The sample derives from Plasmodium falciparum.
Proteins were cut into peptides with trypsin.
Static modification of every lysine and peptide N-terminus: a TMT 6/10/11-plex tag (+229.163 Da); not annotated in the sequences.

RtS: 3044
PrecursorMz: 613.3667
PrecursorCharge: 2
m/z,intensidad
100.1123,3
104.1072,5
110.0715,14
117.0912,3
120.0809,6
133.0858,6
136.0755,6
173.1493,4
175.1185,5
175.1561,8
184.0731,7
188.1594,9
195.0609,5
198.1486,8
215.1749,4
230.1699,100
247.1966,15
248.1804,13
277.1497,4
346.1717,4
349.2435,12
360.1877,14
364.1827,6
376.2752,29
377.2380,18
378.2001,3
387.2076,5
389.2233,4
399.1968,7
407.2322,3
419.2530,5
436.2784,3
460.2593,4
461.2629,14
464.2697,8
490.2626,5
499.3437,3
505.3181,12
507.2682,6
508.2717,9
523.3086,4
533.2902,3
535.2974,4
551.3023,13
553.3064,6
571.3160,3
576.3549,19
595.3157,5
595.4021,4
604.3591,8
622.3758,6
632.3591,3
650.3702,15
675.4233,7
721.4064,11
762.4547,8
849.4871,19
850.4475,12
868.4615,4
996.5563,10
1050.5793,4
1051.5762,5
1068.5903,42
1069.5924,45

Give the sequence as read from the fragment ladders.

Precursor m/z = 613.3667, charge = 2+, neutral mass = 1224.719 Da.

In the y series, reading runs from the C-terminus and begins at water plus a proton (19.018):
y1 376.2752: +357.2574 = K(+229.16)
y2 505.3181: +129.0429 = E
y3 576.3549: +71.0368 = A
y4 675.4233: +99.0684 = V
y5 762.4547: +87.0314 = S
y6 849.4871: +87.0324 = S
Last y ion to whole peptide (MH+): 376.24 = F with the terminal +229.16

The b series goes from the N-terminus, and its starting value is a proton (1.007):
b1 377.2380: +376.2307 = F with the terminal +229.16
b2 464.2697: +87.0317 = S
b3 551.3023: +87.0326 = S
b4 650.3702: +99.0679 = V
b5 721.4064: +71.0362 = A
b6 850.4475: +129.0411 = E
From the end of the b ladder to the whole peptide (MH+, less water): 357.27 = K(+229.16)

The peptide that matches is FSSVAEK, with a calculated mass of 1224.712 Da.

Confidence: very high
Labelled peaks:
| m/z | ion |
|---|---|
| 230.1699 | cleaved tag |
| 376.2752 | y1 |
| 576.3549 | y3 |
| 849.4871 | y6 |
| 377.2380 | b1 |
| 650.3702 | b4 |
| 551.3023 | b3 |
| 349.2435 | a1 |
| 505.3181 | y2 |
| 850.4475 | b6 |
| 721.4064 | b5 |
| 762.4547 | y5 |
| 604.3591 | prec-H2O++ |
| 464.2697 | b2 |
| 675.4233 | y4 |
| 622.3758 | a4 |
| 120.0809 | F immonium |
| 523.3086 | a3 |
| 436.2784 | a2 |
| 632.3591 | b4-H2O |
| 533.2902 | b3-H2O |